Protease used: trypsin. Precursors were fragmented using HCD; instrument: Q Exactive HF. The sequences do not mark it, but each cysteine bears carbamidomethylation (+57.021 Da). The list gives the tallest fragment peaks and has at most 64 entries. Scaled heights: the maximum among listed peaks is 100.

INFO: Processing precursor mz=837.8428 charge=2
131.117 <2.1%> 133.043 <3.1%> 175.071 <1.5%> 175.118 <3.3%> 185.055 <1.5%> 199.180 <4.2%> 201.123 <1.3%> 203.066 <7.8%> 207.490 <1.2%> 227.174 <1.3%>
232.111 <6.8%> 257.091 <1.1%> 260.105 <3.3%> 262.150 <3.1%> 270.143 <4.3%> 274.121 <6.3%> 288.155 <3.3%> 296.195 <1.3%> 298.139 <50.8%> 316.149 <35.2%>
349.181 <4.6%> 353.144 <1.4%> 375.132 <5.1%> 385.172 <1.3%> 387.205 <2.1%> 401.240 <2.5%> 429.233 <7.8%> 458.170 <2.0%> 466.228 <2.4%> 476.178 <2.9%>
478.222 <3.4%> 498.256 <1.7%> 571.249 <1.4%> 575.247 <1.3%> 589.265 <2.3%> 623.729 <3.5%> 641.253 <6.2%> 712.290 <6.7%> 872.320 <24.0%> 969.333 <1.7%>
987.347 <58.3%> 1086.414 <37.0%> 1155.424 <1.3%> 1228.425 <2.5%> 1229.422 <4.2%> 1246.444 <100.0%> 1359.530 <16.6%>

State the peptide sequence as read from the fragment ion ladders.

The precursor is at m/z 837.8428, its charge is 2+, and its neutral mass is 1673.671 Da.

Series: y; read from: C-terminus; start: water plus a proton (19.018):
y1 175.118: +156.100 = R
y2 262.150: +87.032 = S
y3 349.181: +87.031 = S
y4 478.222: +129.041 = E
y5 641.253: +163.031 = M(+31.99)
y6 712.290: +71.037 = A
y7 872.320: +160.030 = C(+57.02)
y8 987.347: +115.027 = D
y9 1086.414: +99.067 = V
y10 1246.444: +160.030 = C(+57.02)
y11 1359.530: +113.086 = L/I
How far from the last y ion to MH+? 315.15 = an unassigned stretch

b series, reading in from the N-terminus, initial value a proton (1.007):
b2 203.066: +202.059 = a gap that could be A + M, or D + S
b3 316.149: +113.083 = L/I
b4 429.233: +113.084 = L/I
b5 589.265: +160.032 = C(+57.02)

That gives {202.059}LLCVDCAM(diox)ESSR; these steps do not settle the rest. Each L may be isoleucine.

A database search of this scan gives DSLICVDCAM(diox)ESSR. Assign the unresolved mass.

Gap 202.059 -> DS (202.059)
The peptide's calculated mass is 1673.670 Da.

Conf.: highly likely, 90%
Fragment annotation:
  133.043 imm. C(cam)
  175.071 a2
  175.118 y1
  185.055 b2-H2O
  199.180 internal LI-CO
  201.123 internal SL
  203.066 b2
  227.174 internal LI
  232.111 internal CV-CO
  260.105 internal CV
  262.150 y2
  274.121 internal IC
  288.155 a3
  298.139 b3-H2O
  316.149 b3
  349.181 y3
  375.132 internal CVD
  387.205 internal LIC
  401.240 a4
  429.233 b4
  478.222 y4
  571.249 b5-H2O
  589.265 b5
  623.729 y10^2
  641.253 y5
  712.290 y6
  872.320 y7
  969.333 y8-H2O
  987.347 y8
  1086.414 y9
  1228.425 y10-H2O
  1229.422 y10-NH3
  1246.444 y10
  1359.530 y11